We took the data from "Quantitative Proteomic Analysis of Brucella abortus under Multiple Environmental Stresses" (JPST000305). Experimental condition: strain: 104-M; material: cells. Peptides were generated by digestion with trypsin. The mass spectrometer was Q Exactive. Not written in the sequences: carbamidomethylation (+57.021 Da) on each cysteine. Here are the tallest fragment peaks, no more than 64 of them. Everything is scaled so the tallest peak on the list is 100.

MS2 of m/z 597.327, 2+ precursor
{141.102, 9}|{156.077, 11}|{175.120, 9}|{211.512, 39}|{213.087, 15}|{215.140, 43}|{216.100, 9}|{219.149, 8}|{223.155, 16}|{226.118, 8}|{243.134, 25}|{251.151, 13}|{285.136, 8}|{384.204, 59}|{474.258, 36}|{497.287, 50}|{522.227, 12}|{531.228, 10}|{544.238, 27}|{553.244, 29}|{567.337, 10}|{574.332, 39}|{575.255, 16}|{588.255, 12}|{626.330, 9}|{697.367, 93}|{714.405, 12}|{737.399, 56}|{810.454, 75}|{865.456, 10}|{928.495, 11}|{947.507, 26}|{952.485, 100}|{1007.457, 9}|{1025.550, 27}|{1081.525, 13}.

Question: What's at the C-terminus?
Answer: That is arginine (R).

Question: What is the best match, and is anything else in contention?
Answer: {"VFHLAEPQPR": "secure, 99%"}

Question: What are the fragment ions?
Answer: b6 697.367, y7 810.454, b3 384.204, b4 497.287, y8^2 474.258, y8 947.507, y5 626.330, y1 175.120, a2 219.149

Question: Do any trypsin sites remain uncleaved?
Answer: Missed cleavages: none.

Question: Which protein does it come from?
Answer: Epimerase/dehydratase family protein, hypothetical (BruAb1_0732, Q57E28), residues 202 to 211.

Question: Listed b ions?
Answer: b3, b4 and b6.